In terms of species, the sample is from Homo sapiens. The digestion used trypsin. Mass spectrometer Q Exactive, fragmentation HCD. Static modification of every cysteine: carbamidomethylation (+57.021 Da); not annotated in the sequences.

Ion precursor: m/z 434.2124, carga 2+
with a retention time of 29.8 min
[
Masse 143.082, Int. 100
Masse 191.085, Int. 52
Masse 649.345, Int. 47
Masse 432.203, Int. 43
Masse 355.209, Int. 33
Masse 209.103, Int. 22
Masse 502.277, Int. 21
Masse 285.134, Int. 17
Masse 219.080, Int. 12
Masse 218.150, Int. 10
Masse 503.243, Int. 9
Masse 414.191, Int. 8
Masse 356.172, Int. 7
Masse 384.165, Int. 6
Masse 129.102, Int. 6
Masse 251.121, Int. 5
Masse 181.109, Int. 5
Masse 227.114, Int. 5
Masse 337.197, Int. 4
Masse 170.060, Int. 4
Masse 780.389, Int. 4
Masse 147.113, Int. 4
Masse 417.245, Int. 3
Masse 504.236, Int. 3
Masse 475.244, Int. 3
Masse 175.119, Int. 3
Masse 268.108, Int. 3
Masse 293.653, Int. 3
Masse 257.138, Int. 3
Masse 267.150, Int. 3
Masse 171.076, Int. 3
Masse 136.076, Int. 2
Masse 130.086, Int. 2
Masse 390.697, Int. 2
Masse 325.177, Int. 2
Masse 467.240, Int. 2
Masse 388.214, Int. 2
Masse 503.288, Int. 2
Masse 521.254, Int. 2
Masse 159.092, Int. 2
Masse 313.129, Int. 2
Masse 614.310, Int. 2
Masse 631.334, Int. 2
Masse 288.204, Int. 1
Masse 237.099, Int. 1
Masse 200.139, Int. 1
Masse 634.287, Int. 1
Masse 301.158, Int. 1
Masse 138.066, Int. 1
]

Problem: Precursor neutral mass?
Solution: Mass (neutral) 866.410 Da, computed as (m/z − 1.00728) × 2.

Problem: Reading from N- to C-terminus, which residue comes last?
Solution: K, lysine.

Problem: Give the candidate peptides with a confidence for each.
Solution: SMFFHAK
Match confidence: near certain

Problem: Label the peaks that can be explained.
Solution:
- y1+, 147.113
- y2+, 218.150
- y3+, 355.209
- y4+, 502.277
- y5+, 649.345
- y5++, 325.177
- y6+, 780.389
- y6++, 390.697
- b2+, 219.080
- y1-H2O+, 129.102
- y1-NH3+, 130.086
- y2-H2O+, 200.139
- y3-H2O+, 337.197
- a2+, 191.085
- int FHA, 356.172
- int FFH, 432.203
- int FFHA, 503.243

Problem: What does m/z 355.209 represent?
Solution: Peak m/z 355.209 -> y3+: the last 3 residues (HAK), charge 1+.